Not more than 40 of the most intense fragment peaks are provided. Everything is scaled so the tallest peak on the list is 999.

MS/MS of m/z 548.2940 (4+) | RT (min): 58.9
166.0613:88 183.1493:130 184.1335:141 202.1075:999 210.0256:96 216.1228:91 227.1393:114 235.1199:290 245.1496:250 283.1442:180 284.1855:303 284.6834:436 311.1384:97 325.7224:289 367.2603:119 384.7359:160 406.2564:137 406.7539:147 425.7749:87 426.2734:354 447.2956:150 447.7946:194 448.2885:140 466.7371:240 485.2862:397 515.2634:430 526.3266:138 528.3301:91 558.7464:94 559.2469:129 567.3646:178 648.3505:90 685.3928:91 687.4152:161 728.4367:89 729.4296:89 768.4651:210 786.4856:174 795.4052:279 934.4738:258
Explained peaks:
ion	m/z
y6	648.3505
y7	795.4052
y8++	466.7371
y9++	515.2634
b7-H2O	729.4296
Proposed sequence: VKPIAHTIWDPHFGELAMK (60%)
Neutral mass: 2189.147 Da

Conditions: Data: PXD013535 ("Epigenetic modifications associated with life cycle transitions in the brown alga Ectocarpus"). Sampled organism(s): Ectocarpus siliculosus. Recorded for this sample: strain: Ec32; material: histones from isolated nuclei; extract: acid-extracted histones, SDS-PAGE gel band, protease digest. For digestion, trypsin was used. Mass spectrometer: Q Exactive HF-X. Fragmentation method: HCD.